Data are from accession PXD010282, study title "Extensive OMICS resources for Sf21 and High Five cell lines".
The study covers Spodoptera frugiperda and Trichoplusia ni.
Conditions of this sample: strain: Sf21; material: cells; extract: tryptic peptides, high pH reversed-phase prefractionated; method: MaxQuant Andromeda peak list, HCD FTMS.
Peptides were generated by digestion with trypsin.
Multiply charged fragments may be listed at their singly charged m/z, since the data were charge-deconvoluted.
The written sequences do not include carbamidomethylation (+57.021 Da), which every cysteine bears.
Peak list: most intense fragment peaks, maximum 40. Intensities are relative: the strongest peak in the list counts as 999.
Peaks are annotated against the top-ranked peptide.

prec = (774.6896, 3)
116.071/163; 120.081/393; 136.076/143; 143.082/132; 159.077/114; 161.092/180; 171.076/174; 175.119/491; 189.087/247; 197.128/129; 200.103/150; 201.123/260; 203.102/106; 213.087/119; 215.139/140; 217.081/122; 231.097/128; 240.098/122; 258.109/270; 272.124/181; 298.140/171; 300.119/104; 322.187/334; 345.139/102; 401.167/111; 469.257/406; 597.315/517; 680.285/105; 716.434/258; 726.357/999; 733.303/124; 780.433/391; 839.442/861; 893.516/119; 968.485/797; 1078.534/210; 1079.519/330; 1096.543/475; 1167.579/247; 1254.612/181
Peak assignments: 175.119 y1 +R; 322.187 y2 +F; 469.257 y3 +F; 597.315 y4 +Q; 726.357 y5 +E; 839.442 y6 +I; 968.485 y7 +E; 1096.543 y8 +Q; 1167.579 y9 +A; 1254.612 y10 +S; 189.087 b2 +ST; 680.285 b6; 1078.534 y8-H2O; 1079.519 y8-NH3; 171.076 b2-H2O; 272.124 b3-H2O; 401.167 b4-H2O; 161.092 a2; 159.077 internal AS; 200.103 internal AQ; 203.102 internal TT; 213.087 internal TE-H2O; 217.081 internal SE; 231.097 internal TE; 240.098 internal QE-H2O; 258.109 internal QE; 345.139 internal TEN; 120.081 Imm-F
Top hit: STTENFASETSAQEIEQFFR (almost certain)
Modifications: none
Calculated monoisotopic mass: 2321.0448 Da
Share of listed intensity explained: 80%
Bond coverage: 12 of 19
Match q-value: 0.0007